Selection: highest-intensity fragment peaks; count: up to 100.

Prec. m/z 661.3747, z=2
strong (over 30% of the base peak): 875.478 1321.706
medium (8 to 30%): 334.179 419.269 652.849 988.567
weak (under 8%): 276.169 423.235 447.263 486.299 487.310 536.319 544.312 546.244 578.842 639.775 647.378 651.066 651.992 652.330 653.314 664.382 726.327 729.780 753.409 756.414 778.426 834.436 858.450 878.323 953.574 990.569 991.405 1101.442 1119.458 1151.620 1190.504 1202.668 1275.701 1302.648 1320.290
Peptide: LGYLPNQLFRT
Conf.: secure
Modified residues: none
Molecular formula: C62H96N16O16
Precursor mass error: +12.0 ppm
Protein: ATP-dependent RNA helicase DDX1 (DDX1, Q92499)
Protein positions: 729-739
Organism: Homo sapiens
Matched peaks: 276.169 -> y2 | 334.179 -> b3 | 419.269 -> a4 | 423.235 -> y3 | 447.263 -> b4 | 536.319 -> y4 | 544.312 -> b5 | 652.849 -> prec-NH3^2+ | 664.382 -> y5 | 756.414 -> internal PNQLFR | 778.426 -> y6 | 858.450 -> y7-NH3 | 875.478 -> y7 | 988.567 -> y8 | 1151.620 -> y9 | 1202.668 -> b10

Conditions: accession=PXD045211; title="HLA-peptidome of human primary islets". The sample material stems from Homo sapiens. Sample conditions: material: pancreatic islets; clinical group: non-diabetic donor; treatment: none (untreated); extract: HLA class I-bound peptides (W6/32 immunoprecipitation). Proteolytic digestion was not part of the sample preparation. Recorded on timsTOF SCP.